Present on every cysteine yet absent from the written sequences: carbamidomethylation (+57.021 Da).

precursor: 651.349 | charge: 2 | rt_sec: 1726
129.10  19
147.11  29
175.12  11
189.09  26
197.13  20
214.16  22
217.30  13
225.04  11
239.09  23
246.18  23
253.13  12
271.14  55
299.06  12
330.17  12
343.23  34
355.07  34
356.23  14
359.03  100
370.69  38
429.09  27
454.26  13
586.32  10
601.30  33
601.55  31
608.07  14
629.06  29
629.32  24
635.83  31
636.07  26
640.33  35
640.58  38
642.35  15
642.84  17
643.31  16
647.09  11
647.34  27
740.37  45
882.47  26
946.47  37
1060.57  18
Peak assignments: 147.11 is y1; 246.18 is y2; 343.23 is y3; 586.32 is y5; 946.47 is y8; 356.23 is b2; 129.10 is y1-H2O; 454.26 is y4-NH3; 882.47 is y8-CH4SO
Sequence: LK(gg)NM(ox)VDQPVK - secure
Modifications: a diglycine remnant of ubiquitin on K2 and oxidation on M4 | Calculated monoisotopic mass: 1300.6809 Da | Matched intensity: 20% | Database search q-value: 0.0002 | Protein match: Hexose transport-related protein (A0A0F7SE42) | Protein positions: 499-508 | Taxon: Phaffia rhodozyma | Neutral mass: 1300.683 Da

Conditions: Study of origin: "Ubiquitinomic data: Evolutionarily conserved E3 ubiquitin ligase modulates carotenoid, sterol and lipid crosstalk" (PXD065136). The sample was obtained from Phaffia rhodozyma. Digestion enzyme: trypsin. Instrument and fragmentation method: Q Exactive HF-X, HCD.